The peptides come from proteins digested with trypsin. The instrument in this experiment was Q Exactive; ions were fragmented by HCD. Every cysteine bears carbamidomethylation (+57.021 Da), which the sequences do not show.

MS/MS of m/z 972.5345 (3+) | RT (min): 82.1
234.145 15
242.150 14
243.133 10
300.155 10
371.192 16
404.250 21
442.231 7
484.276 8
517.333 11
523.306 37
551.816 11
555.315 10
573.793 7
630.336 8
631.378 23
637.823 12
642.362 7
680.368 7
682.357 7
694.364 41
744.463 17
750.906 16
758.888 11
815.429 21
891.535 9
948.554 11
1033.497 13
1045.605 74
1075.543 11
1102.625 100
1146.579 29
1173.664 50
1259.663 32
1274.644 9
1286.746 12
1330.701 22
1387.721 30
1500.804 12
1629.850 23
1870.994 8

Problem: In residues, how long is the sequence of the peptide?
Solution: A total of 28 residues.

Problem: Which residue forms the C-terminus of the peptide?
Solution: The residue is lysine (K).

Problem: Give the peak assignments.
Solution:
ion	m/z
y11	1102.625
y10	1045.605
y12	1173.664
b13++	694.364
y10++	523.306
b11	1259.663
b13	1387.721
b10	1146.579
b15	1629.850
y6	631.378
b12	1330.701
b15++	815.429
y4	404.250
y7	744.463
b14++	750.906
internal AGLE	371.192
y2	234.145
internal IAG	242.150
b9	1033.497
b14	1500.804
y13	1286.746
y9	948.554
y11++	551.816
y5	517.333
internal GLE	300.155
b5	555.315
internal EI	243.133
y8	891.535
b18	1870.994
b11++	630.336
b4	442.231
internal PGFINI	642.362
b10++	573.793

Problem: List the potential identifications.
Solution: IVDNLPDHEIIAGLEIAGPGFINIGLSK (0.99)

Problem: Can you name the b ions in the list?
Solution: b4, b5, b9, b10, b11, b12, b13, b14, b15 and b18.

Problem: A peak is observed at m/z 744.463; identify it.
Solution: The ion observed at m/z 744.463 is y7. It represents the last 7 residues (INIGLSK), charge 1+.